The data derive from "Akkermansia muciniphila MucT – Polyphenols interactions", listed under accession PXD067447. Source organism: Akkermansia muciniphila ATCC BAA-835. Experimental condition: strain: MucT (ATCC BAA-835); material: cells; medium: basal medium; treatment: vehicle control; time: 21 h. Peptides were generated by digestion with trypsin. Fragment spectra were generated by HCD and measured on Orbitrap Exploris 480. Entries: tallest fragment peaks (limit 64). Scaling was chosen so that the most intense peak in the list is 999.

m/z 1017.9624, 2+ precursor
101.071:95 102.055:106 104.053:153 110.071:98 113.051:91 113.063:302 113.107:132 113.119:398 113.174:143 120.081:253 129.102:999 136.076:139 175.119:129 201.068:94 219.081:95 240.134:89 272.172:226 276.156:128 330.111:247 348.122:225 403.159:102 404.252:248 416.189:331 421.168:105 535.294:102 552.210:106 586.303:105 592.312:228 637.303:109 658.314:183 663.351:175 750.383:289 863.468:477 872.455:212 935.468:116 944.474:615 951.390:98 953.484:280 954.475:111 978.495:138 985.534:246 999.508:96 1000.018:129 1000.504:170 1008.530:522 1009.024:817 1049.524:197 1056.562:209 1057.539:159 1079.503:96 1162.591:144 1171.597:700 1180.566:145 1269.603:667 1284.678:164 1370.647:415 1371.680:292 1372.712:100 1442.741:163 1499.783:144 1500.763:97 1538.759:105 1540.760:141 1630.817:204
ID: MSEFGITPDLFDEYAKTA (confidence 85%)
Chemical formula: C92H135N19O31S
Calculated mass: 2033.9292 Da
Precursor error: -9.3 ppm
Share of listed intensity explained: 20%
Bonds covered: 7 of 17
Source protein: Iron-containing alcohol dehydrogenase (Amuc_1911, B2UNK9)
Residues: 340-357
Taxon: Akkermansia muciniphila
Observed mass: 2033.910 Da
Termini: one end was not made by the enzyme
Interpreted peaks: E immonium (102.055), M immonium (104.053), F immonium (120.081), Y immonium (136.076), b2-H2O (201.068), b2 (219.081), b3-H2O (330.111), b3 (348.122), y5-H2O (535.294), b5 (552.210), y9 (1057.539), y11 (1269.603), y12 (1370.647), y14 (1540.760)